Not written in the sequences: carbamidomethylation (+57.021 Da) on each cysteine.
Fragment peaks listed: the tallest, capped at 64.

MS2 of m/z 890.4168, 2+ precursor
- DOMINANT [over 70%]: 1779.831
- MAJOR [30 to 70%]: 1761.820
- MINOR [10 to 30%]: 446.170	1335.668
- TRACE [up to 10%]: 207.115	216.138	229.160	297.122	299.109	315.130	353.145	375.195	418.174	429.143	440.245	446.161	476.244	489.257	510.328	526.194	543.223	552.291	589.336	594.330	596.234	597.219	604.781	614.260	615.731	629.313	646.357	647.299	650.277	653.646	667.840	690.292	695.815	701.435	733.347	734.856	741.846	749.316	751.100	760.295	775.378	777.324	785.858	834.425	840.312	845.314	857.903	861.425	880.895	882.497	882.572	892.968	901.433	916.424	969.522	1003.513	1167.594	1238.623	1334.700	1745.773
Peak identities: y3 +EAR 375.195, y4 +T 476.244, y5 +L 589.336, y8 +LDW 1003.513, y11++ +PAY 667.840, b3 +QAD 315.130, b4 +M 446.170, b5 +P 543.223, b6 +A 614.260, b7 +Y 777.324, b3-H2O 297.122, b4-NH3 429.143, b5-NH3 526.194, b7-NH3 760.295, a4 418.174, parent 1779.831
Candidate: QADMPAYLDWLTEAR
Conf.: 99%
Calculated monoisotopic mass: 1778.8298 Da; Explained intensity: 54%; Bonds covered: 8 of 14; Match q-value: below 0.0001; Protein: Histidinol-phosphatase (Amuc_1427, B2UKX6); Residues: 54-68; Protein's organism: Akkermansia muciniphila; Neutral mass: 1778.819 Da; Order not shown by the fragments: Q1-D3, L8-W10, E13-R15

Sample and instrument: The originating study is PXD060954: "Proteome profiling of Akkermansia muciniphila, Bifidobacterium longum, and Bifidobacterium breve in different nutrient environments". The sample under study is from Akkermansia muciniphila ATCC BAA-835. Experimental condition: strain: ATCC BAA-835; treatment: monoculture; medium: BHI base medium; material: cell pellet; time: 24 h. The peptides come from proteins digested with trypsin. The experiment used timsTOF Pro as its mass spectrometer.